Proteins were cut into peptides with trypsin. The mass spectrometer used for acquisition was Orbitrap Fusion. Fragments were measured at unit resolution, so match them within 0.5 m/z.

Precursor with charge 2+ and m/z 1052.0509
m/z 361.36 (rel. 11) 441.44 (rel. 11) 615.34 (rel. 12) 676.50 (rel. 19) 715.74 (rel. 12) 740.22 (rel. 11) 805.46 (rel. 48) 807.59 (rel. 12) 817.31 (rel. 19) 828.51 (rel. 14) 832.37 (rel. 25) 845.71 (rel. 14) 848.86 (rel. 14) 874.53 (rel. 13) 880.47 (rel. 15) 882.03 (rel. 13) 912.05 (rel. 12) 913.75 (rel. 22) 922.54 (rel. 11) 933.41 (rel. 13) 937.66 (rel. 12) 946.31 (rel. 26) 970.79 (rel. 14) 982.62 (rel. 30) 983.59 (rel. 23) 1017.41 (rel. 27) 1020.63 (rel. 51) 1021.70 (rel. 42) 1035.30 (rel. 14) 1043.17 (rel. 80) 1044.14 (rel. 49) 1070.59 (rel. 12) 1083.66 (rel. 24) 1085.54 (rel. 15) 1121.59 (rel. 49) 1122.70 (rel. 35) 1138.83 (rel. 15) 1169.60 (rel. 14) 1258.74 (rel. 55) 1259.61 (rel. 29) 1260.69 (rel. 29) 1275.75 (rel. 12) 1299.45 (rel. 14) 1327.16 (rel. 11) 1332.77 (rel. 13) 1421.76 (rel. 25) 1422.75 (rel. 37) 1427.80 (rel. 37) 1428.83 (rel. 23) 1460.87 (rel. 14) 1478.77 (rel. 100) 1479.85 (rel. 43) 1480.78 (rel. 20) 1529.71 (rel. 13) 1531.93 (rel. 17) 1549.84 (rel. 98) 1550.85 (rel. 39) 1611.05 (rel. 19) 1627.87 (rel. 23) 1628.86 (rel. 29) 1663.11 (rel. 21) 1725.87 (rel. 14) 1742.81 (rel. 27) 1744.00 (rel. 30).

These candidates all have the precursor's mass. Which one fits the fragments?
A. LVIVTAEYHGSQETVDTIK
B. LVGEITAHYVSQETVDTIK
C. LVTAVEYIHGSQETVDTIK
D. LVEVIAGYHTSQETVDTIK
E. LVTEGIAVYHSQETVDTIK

Selected: D, LVEVIAGYHTSQETVDTIK. b and y ions matched to peaks: 11 for A, 11 for B, 11 for C, 22 for D and 11 for E.

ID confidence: 99%
Matched peaks: y3 361.36, y6 676.50, y7 805.46, y9 1020.63, y10 1121.59, y11 1258.74, y12 1421.76, y13 1478.77, y13²⁺ 740.22, y14 1549.84, y17²⁺ 946.31, b4 441.44, b9 982.62, b10 1083.66, b13 1427.80, b15 1627.87, b16 1742.81, b17²⁺ 922.54, b16-NH3 1725.87, precursor-H2O²⁺ 1043.17, b9 M+1 983.59, y9 M+1 1021.70, y10 M+1 1122.70, y11 M+1 1259.61, b13 M+1 1428.83, y13 M+1 1479.85, y14 M+1 1550.85